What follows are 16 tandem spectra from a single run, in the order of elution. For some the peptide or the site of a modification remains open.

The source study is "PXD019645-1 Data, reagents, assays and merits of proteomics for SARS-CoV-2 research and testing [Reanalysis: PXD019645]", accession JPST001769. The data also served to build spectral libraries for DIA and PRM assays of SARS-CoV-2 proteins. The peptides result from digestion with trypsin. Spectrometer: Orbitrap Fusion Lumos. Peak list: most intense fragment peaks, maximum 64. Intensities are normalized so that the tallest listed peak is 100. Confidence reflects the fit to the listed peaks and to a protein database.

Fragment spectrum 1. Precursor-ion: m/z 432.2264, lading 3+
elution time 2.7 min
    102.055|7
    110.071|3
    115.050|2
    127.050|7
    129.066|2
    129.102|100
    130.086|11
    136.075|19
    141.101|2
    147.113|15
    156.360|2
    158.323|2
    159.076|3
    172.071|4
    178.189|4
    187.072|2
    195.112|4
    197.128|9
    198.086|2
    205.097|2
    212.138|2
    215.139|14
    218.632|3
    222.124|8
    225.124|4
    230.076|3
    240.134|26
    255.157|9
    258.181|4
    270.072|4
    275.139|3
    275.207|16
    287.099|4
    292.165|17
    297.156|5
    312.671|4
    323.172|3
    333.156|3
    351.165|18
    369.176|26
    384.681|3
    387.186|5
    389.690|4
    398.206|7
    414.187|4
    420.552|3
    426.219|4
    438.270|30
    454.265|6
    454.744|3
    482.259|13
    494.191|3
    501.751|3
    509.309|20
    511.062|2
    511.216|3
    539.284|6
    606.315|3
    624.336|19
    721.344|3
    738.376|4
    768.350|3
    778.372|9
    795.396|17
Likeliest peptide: EKELGNDAYKK
Conf.: 0.99
Calculated mass: 1293.6565 Da
Precursor error: +0.7 ppm
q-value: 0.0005
Assigned peaks: 102.055 a1 | 129.102 y1-H2O | 130.086 y1-NH3 | 136.075 immonium Y | 147.113 y1 | 159.076 internal DA-CO | 172.071 internal GN | 187.072 internal DA | 230.076 internal ND | 240.134 b2-H2O | 255.157 y4²⁺ | 258.181 y2-NH3 | 275.207 y2 | 287.099 internal GND | 292.165 internal YK | 312.671 y5²⁺ | 369.176 b3-H2O | 384.681 b7-H2O²⁺ | 387.186 b3 | 389.690 y7-NH3²⁺ | 398.206 y7²⁺ | 426.219 precursor-H2O³⁺ | 438.270 y3 | 454.744 y8²⁺ | 482.259 b4-H2O | 509.309 y4 | 539.284 b5-H2O | 624.336 y5 | 721.344 y6-NH3 | 738.376 y6 | 768.350 b7-H2O | 778.372 y7-NH3 | 795.396 y7

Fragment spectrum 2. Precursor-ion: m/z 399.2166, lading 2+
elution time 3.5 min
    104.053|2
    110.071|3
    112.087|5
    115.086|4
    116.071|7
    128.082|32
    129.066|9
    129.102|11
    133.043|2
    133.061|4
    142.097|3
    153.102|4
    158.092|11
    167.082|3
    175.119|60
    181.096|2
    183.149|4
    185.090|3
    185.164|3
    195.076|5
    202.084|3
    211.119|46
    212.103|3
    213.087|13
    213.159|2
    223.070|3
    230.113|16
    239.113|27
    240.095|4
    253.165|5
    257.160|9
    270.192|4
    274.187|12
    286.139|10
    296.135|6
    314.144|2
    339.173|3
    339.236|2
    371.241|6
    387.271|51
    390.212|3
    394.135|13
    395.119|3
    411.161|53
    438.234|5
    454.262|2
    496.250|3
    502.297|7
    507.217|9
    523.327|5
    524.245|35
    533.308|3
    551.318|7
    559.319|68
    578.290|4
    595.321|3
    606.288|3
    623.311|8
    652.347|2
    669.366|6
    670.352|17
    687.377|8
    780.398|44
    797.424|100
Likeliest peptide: (pyro)-QNGQLVR
Conf.: 0.80
Other possibilities: other (prob. 0.20)
Assigned peaks: 112.087 immonium R-NH3 | 158.092 y1-NH3 | 175.119 y1 | 257.160 y2-NH3 | 274.187 y2 | 387.271 y3 | 390.212 precursor-H2O²⁺ | 394.135 b4-NH3 | 411.161 b4 | 496.250 a5 | 507.217 b5-NH3 | 524.245 b5 | 595.321 a6 | 606.288 b6-NH3 | 623.311 b6 | 669.366 y6-NH3 | 797.424 precursor

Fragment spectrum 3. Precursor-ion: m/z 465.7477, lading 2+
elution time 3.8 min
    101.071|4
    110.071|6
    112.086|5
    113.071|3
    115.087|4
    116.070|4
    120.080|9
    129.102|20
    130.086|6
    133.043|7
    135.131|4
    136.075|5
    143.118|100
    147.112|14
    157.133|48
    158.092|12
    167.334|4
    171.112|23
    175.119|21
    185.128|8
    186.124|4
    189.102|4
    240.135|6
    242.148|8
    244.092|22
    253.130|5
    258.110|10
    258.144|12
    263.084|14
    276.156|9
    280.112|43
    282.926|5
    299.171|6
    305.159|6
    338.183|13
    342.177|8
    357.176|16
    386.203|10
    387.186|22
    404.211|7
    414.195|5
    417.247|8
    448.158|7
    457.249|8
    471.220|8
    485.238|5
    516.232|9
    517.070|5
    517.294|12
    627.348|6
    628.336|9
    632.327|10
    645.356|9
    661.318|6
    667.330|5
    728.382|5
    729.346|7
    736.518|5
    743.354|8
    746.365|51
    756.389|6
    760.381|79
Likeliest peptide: AVDQLQEK
Conf.: 0.99
Calculated mass: 929.4818 Da
Precursor error: -1.0 ppm
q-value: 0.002
Assigned peaks: 101.071 immonium Q | 129.102 y1-H2O | 130.086 y1-NH3 | 143.118 a2 | 147.112 y1 | 171.112 b2 | 242.148 internal QL | 244.092 internal DQ | 258.110 internal QE | 258.144 a3 | 276.156 y2 | 357.176 internal DQL | 386.203 y3-H2O | 387.186 y3-NH3 | 404.211 y3 | 414.195 b4 | 517.294 y4 | 627.348 y5-H2O | 628.336 y5-NH3 | 645.356 y5 | 743.354 y6-NH3 | 760.381 y6

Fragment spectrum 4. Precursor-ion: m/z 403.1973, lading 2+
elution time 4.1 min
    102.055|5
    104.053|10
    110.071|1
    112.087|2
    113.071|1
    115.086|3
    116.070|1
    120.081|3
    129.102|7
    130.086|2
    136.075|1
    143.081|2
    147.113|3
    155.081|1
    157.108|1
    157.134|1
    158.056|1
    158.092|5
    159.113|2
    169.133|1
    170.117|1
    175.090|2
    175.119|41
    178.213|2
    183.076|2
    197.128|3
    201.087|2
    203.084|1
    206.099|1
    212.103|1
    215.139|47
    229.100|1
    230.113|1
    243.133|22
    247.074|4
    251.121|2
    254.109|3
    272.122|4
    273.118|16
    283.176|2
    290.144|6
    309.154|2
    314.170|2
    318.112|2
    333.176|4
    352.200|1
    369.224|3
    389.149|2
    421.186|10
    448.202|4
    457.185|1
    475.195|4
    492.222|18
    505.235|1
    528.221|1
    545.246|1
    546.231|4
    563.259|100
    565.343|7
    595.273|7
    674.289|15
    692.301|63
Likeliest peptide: IEAAMDR
Conf.: 0.99
Calculated mass: 804.3800 Da
Precursor error: +0.1 ppm
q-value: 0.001
Assigned peaks: 102.055 immonium E | 104.053 immonium M | 112.087 immonium R-NH3 | 115.086 internal AA-CO | 143.081 internal AA | 157.108 y1-H2O | 158.092 y1-NH3 | 175.090 internal AM-CO | 175.119 y1 | 183.076 internal EA-H2O | 201.087 internal EA | 203.084 internal AM | 215.139 a2 | 243.133 b2 | 247.074 internal MD | 272.122 internal EAA | 273.118 y2-NH3 | 290.144 y2 | 314.170 b3 | 318.112 internal AMD | 389.149 internal AAMD | 421.186 y3 | 475.195 y4-NH3 | 492.222 y4 | 545.246 y5-H2O | 546.231 y5-NH3 | 563.259 y5 | 674.289 y6-H2O | 692.301 y6

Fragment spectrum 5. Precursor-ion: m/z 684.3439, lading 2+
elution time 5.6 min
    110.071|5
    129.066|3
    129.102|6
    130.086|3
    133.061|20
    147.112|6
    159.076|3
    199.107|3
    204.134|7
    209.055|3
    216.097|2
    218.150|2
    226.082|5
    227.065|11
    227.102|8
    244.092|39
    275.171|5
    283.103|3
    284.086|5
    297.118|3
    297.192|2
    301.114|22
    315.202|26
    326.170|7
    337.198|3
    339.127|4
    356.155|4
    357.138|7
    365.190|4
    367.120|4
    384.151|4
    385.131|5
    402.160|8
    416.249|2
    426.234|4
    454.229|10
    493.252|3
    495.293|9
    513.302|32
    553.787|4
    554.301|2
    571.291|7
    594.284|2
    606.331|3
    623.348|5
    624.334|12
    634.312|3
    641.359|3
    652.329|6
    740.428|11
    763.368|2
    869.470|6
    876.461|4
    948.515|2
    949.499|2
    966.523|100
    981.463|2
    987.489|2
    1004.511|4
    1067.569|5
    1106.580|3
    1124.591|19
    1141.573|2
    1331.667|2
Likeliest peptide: DQGTPEVQPTPAK
Conf.: 0.99
Calculated mass: 1366.6729 Da
Precursor error: +0.3 ppm
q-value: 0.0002
Assigned peaks: 129.102 y1-H2O | 130.086 y1-NH3 | 147.112 y1 | 159.076 internal GT | 199.107 internal TP | 216.097 a2 | 218.150 y2 | 226.082 b2-H2O | 227.065 b2-NH3 | 227.102 internal PE | 244.092 b2 | 283.103 b3-H2O | 284.086 b3-NH3 | 297.192 y3-H2O | 301.114 b3 | 315.202 y3 | 326.170 internal PEV | 384.151 b4-H2O | 385.131 b4-NH3 | 402.160 b4 | 416.249 y4 | 426.234 y8-H2O²⁺ | 454.229 internal PEVQ | 495.293 y5-H2O | 513.302 y5 | 623.348 y6-H2O | 624.334 y6-NH3 | 641.359 y6 | 652.329 internal PEVQPT | 740.428 y7 | 869.470 y8 | 948.515 y9-H2O | 949.499 y9-NH3 | 966.523 y9 | 1067.569 y10 | 1106.580 y11-H2O | 1124.591 y11

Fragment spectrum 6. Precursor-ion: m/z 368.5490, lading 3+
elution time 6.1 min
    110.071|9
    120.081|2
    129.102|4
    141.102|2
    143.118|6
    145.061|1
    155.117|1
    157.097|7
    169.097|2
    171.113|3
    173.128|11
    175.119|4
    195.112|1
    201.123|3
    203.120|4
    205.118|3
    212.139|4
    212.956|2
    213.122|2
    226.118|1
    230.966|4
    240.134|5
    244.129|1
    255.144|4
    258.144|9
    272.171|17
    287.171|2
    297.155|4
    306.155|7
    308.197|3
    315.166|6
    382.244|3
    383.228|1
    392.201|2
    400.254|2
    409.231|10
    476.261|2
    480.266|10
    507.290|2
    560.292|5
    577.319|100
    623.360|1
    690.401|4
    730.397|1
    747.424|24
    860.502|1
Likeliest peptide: VGSLGLPAHPR
Conf.: 0.99
Calculated mass: 1102.6247 Da
Precursor error: +0.4 ppm
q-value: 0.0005
Assigned peaks: 110.071 immonium H | 129.102 a2 | 141.102 internal PA-CO | 143.118 internal LG-CO | 145.061 internal GS | 157.097 b2 | 169.097 internal PA | 171.113 internal LG | 173.128 internal SL-CO | 175.119 y1 | 201.123 internal SL | 205.118 y3²⁺ | 226.118 b3-H2O | 240.134 internal GSL-H2O | 244.129 b3 | 255.144 y2-NH3 | 258.144 internal GSL | 272.171 y2 | 306.155 internal PAH | 315.166 internal GSLG | 392.201 y3-NH3 | 409.231 y3 | 480.266 y4 | 560.292 y5-NH3 | 577.319 y5 | 690.401 y6 | 730.397 y7-NH3 | 747.424 y7 | 860.502 y8

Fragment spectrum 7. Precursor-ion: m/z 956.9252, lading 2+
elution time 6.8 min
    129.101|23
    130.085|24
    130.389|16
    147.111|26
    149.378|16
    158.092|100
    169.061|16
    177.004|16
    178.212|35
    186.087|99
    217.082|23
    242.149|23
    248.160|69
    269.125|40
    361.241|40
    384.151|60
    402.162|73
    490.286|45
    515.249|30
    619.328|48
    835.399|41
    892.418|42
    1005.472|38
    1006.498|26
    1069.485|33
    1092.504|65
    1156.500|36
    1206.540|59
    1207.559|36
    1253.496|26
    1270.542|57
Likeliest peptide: NATDLQNSSM(ox)SEEELTK
Conf.: 0.99
Calculated mass: 1911.8368 Da
Precursor error: -0.5 ppm
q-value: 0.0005
Assigned peaks: 129.101 y1-H2O | 130.085 y1-NH3 | 147.111 y1 | 158.092 a2 | 169.061 b2-NH3 | 186.087 b2 | 217.082 internal TD | 242.149 internal LQ | 248.160 y2 | 269.125 b3-H2O | 361.241 y3 | 384.151 b4-H2O | 402.162 b4 | 490.286 y4 | 515.249 b5 | 619.328 y5 | 835.399 y7 | 1005.472 y9-CH4SO | 1092.504 y10-CH4SO | 1156.500 y10 | 1206.540 y11-CH4SO | 1270.542 y11

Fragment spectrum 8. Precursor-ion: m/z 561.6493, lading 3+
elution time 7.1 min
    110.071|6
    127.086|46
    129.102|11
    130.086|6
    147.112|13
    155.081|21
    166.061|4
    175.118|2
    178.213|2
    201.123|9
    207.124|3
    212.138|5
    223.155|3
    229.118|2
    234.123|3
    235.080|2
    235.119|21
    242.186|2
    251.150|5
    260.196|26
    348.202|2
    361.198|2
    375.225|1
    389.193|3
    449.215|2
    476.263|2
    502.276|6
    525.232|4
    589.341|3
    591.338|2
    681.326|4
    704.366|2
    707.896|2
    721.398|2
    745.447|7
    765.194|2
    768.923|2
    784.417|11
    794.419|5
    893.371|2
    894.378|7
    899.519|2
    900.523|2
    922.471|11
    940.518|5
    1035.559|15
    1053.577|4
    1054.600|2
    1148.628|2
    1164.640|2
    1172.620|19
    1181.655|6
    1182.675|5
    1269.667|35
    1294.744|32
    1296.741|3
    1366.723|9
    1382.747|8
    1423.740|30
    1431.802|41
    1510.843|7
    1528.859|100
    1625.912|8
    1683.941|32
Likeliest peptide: GPPHLQIRPPSQDLK
Conf.: 0.99
Calculated mass: 1681.9264 Da
Precursor error: -0.2 ppm
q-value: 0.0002
Assigned peaks: 110.071 immonium H | 127.086 a2 | 129.102 y1-H2O | 130.086 y1-NH3 | 147.112 y1 | 155.081 b2 | 201.123 internal DL-CO | 207.124 internal PH-CO | 223.155 internal HL-CO | 229.118 internal DL | 234.123 b3-H2O | 235.119 internal PH | 242.186 y2-H2O | 251.150 internal HL | 260.196 y2 | 348.202 internal PHL | 361.198 a4 | 375.225 y3 | 389.193 b4 | 476.263 internal PHLQ | 502.276 b5 | 525.232 internal PPSQD | 589.341 internal PHLQI | 591.338 y10²⁺ | 707.896 y12-NH3²⁺ | 745.447 internal PHLQIR | 768.923 b14²⁺ | 784.417 y7 | 899.519 b8 | 940.518 y8 | 1164.640 y10-NH3 | 1181.655 y10 | 1294.744 y11 | 1423.740 b13 | 1431.802 y12 | 1510.843 y13-H2O | 1528.859 y13 | 1625.912 y14

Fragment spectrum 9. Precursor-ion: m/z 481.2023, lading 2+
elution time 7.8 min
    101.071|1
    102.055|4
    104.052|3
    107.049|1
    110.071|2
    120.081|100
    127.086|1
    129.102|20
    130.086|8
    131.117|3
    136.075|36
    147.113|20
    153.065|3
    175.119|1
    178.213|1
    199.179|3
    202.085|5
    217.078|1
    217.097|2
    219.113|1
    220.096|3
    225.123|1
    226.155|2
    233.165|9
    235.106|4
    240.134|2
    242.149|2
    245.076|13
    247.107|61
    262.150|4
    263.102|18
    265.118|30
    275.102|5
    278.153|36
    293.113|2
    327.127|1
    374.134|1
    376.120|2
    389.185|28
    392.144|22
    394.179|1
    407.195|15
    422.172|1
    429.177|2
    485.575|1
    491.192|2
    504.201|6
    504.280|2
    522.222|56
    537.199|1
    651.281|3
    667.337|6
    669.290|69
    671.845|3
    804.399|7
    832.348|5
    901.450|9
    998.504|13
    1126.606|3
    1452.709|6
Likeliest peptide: EYFDEMK
Conf.: 0.99
Calculated mass: 960.3899 Da
Precursor error: +0.2 ppm
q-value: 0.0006
Assigned peaks: 102.055 a1 | 104.052 immonium M | 120.081 immonium F | 129.102 y1-H2O | 130.086 y1-NH3 | 136.075 immonium Y | 147.113 y1 | 235.106 internal FD-CO | 245.076 internal DE | 263.102 internal FD | 265.118 a2 | 275.102 b2-H2O | 278.153 y2 | 293.113 b2 | 374.134 internal FDE-H2O | 389.185 y3-H2O | 392.144 internal FDE | 407.195 y3 | 422.172 b3-H2O | 522.222 y4 | 537.199 b4-H2O | 651.281 y5-H2O | 669.290 y5 | 832.348 y6

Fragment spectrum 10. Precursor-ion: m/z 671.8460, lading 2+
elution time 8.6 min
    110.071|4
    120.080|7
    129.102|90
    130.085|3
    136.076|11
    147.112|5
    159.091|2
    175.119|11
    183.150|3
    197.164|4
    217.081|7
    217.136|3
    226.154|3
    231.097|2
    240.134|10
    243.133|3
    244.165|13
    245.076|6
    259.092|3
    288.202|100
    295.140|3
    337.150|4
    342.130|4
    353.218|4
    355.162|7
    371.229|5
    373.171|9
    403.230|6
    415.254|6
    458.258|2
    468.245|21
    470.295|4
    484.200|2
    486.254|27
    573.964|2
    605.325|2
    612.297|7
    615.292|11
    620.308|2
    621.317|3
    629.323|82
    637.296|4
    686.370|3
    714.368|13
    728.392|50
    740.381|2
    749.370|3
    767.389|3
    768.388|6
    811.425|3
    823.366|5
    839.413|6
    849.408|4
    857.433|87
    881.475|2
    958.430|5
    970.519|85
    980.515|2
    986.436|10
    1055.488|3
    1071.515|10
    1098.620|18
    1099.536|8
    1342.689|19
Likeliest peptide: DEKLEVPEDIR
Conf.: 0.99
Calculated mass: 1341.6776 Da
Precursor error: -0.1 ppm
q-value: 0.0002
Assigned peaks: 175.119 y1 | 217.081 a2 | 243.133 internal LE | 245.076 b2 | 288.202 y2 | 342.130 internal PED | 353.218 internal EKL-H2O | 355.162 b3-H2O | 371.229 internal EKL | 373.171 b3 | 403.230 y3 | 458.258 a4 | 468.245 b4-H2O | 470.295 internal KLEV | 486.254 b4 | 605.325 y10-H2O²⁺ | 612.297 y5-NH3 | 615.292 b5 | 629.323 y5 | 686.370 a6 | 714.368 b6 | 728.392 y6 | 811.425 b7 | 857.433 y7 | 970.519 y8 | 1055.488 b9 | 1098.620 y9 | 1342.689 precursor

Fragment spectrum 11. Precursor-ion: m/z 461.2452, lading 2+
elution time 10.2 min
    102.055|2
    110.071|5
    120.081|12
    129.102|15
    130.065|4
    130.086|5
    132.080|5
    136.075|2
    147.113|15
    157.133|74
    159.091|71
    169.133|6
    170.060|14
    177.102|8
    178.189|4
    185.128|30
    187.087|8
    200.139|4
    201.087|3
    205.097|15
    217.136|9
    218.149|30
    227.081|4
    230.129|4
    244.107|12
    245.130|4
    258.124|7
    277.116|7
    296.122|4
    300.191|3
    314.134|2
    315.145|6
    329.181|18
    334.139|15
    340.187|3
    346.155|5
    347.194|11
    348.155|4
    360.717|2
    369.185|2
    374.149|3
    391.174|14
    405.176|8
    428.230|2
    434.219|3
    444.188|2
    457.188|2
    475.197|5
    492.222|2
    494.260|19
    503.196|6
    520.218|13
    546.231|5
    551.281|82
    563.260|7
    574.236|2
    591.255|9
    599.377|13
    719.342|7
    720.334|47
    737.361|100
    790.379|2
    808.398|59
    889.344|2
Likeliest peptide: LAWGFEAK
Conf.: 0.99
Calculated mass: 920.4756 Da
Precursor error: +0.3 ppm
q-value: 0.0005
Assigned peaks: 102.055 immonium E | 120.081 immonium F | 129.102 y1-H2O | 130.086 y1-NH3 | 147.113 y1 | 157.133 a2 | 159.091 immonium W | 177.102 internal GF-CO | 185.128 b2 | 200.139 y2-H2O | 201.087 internal EA | 205.097 internal GF | 218.149 y2 | 230.129 internal AW-CO | 244.107 internal WG | 258.124 internal AW | 277.116 internal FE | 315.145 internal AWG | 329.181 y3-H2O | 334.139 internal GFE | 347.194 y3 | 348.155 internal FEA | 369.185 y6²⁺ | 391.174 internal WGF | 405.176 internal GFEA | 428.230 b4 | 494.260 y4 | 520.218 internal WGFE | 551.281 y5 | 720.334 y6-NH3 | 737.361 y6 | 808.398 y7

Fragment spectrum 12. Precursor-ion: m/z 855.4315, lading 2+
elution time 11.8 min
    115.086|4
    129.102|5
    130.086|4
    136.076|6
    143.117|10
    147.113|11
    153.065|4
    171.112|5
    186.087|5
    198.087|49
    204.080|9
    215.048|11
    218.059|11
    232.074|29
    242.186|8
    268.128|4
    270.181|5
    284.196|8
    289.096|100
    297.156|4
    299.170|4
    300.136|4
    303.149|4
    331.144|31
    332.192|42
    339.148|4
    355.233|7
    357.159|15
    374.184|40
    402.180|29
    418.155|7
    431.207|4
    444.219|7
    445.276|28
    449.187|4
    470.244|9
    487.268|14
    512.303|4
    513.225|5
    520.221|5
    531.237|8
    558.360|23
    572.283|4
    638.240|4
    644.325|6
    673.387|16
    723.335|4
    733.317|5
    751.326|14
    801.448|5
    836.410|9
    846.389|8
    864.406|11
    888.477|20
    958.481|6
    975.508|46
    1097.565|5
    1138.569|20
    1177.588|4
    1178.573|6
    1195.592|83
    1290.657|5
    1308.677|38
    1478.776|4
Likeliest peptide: AC(cam)GLLGYSSQDLIGQK
Conf.: 0.99
Calculated mass: 1708.8454 Da
Precursor error: +1.8 ppm
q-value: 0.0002
Assigned peaks: 129.102 y1-H2O | 130.086 y1-NH3 | 136.076 immonium Y | 143.117 internal GL-CO | 147.113 y1 | 171.112 internal GL | 186.087 internal GQ | 204.080 a2 | 218.059 internal C(cam)G | 232.074 b2 | 284.196 internal GLL | 289.096 b3 | 299.170 internal IGQ | 331.144 internal C(cam)GL | 332.192 y3 | 374.184 a4 | 402.180 b4 | 418.155 internal SSQD | 445.276 y4 | 558.360 y5 | 572.283 b6 | 673.387 y6 | 801.448 y7 | 888.477 y8 | 958.481 y9-NH3 | 975.508 y9 | 1138.569 y10 | 1177.588 y11-H2O | 1178.573 y11-NH3 | 1195.592 y11 | 1290.657 y12-H2O | 1308.677 y12 | 1478.776 y14

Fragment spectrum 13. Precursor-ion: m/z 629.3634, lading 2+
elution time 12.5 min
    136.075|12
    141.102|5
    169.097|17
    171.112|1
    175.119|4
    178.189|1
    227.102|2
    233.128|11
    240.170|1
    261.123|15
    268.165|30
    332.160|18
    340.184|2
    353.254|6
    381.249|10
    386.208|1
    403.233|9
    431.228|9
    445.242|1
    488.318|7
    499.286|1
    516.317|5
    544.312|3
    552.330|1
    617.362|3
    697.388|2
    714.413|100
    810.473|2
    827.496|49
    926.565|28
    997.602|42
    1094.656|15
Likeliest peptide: YPAVLPEITVR
Conf.: 0.99
Calculated mass: 1256.7129 Da
Precursor error: -0.5 ppm
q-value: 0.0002
Assigned peaks: 136.075 immonium Y | 141.102 internal PA-CO | 169.097 internal PA | 171.112 internal AV | 175.119 y1 | 227.102 internal PE | 233.128 a2 | 261.123 b2 | 268.165 internal PAV | 332.160 b3 | 340.184 internal LPE | 381.249 internal PAVL | 403.233 a4 | 431.228 b4 | 488.318 y4 | 516.317 a5 | 544.312 b5 | 617.362 y5 | 697.388 y6-NH3 | 714.413 y6 | 810.473 y7-NH3 | 827.496 y7 | 926.565 y8 | 997.602 y9 | 1094.656 y10

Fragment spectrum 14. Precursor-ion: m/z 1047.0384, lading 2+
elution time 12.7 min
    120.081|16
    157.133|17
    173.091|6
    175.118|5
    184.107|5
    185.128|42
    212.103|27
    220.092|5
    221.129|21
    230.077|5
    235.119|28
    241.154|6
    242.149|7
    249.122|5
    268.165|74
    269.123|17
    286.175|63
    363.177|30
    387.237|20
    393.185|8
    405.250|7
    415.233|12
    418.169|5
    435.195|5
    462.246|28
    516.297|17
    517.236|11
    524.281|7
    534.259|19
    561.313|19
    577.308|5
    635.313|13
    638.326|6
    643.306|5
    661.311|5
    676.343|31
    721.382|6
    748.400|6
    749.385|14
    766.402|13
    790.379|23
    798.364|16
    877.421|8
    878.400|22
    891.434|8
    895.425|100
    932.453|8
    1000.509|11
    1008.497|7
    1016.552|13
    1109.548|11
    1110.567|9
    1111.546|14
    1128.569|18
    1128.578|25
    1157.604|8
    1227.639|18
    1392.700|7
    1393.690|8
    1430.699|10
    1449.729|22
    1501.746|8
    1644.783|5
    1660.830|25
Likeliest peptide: LATFPNGPSVTLPHQVVDNS
Conf.: 0.99
Calculated mass: 2092.0589 Da
Precursor error: +1.6 ppm
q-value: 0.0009
Assigned peaks: 120.081 immonium F | 157.133 a2 | 173.091 internal AT | 184.107 internal PN-CO | 185.128 b2 | 212.103 internal PN | 220.092 y2 | 221.129 internal TF-CO | 230.077 internal DN | 235.119 internal PH | 249.122 internal TF | 268.165 b3-H2O | 269.123 internal PNG | 286.175 b3 | 363.177 internal PHQ | 415.233 b4-H2O | 462.246 internal PHQV | 561.313 internal PHQVV | 643.306 y6-H2O | 661.311 y6 | 676.343 internal PHQVVD | 798.364 y7 | 877.421 y8-H2O | 878.400 y8-NH3 | 895.425 y8 | 1008.497 y9 | 1109.548 y10 | 1392.700 y13 | 1449.729 y14 | 1660.830 y16

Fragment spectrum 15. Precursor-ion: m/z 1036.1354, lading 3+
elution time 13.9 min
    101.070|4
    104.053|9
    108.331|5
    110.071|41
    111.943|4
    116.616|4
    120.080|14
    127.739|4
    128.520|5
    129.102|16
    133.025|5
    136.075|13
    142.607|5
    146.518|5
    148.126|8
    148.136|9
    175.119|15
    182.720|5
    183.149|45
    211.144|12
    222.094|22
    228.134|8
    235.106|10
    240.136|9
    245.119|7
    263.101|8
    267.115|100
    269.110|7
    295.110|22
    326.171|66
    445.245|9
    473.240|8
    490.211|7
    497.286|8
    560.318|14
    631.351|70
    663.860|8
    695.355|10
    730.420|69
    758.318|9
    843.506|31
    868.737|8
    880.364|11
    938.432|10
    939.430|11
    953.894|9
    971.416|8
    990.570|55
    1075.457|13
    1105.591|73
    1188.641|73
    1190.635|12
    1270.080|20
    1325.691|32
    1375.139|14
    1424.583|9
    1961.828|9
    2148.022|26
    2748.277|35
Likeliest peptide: MYPIDFEKDDDSNFHM(ox)DFIVAASNLR
Conf.: 0.90
Calculated mass: 3105.3848 Da
Precursor error: -0.1 ppm
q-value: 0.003
Assigned peaks: 104.053 immonium M | 110.071 immonium H | 120.080 immonium F | 136.075 immonium Y | 175.119 y1 | 183.149 internal PI-CO | 211.144 internal PI | 228.134 internal NL | 235.106 internal DF-CO | 263.101 internal DF | 267.115 a2 | 295.110 b2 | 326.171 internal PID | 473.240 internal PIDF | 560.318 y5 | 631.351 y6 | 695.355 y12²⁺ | 730.420 y7 | 843.506 y8 | 990.570 y9 | 1105.591 y10 | 1188.641 y11-CH4SO | 1325.691 y12-CH4SO | 2748.277 y24-CH4SO

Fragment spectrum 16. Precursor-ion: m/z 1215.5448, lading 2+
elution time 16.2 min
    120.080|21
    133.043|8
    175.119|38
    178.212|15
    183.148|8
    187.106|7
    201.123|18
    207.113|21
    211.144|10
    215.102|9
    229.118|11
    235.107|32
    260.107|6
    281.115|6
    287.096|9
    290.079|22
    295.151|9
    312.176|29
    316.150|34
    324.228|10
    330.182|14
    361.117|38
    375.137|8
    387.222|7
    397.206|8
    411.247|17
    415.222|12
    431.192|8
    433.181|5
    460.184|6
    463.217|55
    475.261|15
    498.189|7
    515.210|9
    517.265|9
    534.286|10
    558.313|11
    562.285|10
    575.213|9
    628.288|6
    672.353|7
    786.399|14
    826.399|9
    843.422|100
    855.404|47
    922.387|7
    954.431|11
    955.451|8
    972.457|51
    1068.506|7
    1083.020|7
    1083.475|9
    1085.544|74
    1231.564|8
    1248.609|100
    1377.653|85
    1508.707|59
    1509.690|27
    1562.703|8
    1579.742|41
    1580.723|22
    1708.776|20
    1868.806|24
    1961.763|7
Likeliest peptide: FSLDVC(cam)EAMEYLEGNNFVHR
Conf.: 0.99
Calculated mass: 2429.0780 Da
Precursor error: -1.2 ppm
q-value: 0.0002
Assigned peaks: 120.080 immonium F | 133.043 immonium C(cam) | 175.119 y1 | 187.106 internal DV-CO | 201.123 internal SL | 207.113 a2 | 215.102 internal DV | 229.118 internal LD | 235.107 b2 | 260.107 internal VC(cam) | 290.079 internal C(cam)E | 295.151 y2-NH3 | 312.176 y2 | 316.150 internal SLD | 330.182 b3-H2O | 361.117 internal C(cam)EA | 411.247 y3 | 433.181 internal GNNF | 460.184 internal VC(cam)EA | 463.217 b4 | 558.313 y4 | 562.285 b5 | 672.353 y5 | 786.399 y6 | 826.399 y7-NH3 | 843.422 y7 | 922.387 b8 | 955.451 y8-NH3 | 972.457 y8 | 1068.506 y9-NH3 | 1085.544 y9 | 1231.564 y10-NH3 | 1248.609 y10 | 1377.653 y11 | 1508.707 y12 | 1562.703 y13-NH3 | 1579.742 y13 | 1708.776 y14 | 1868.806 y15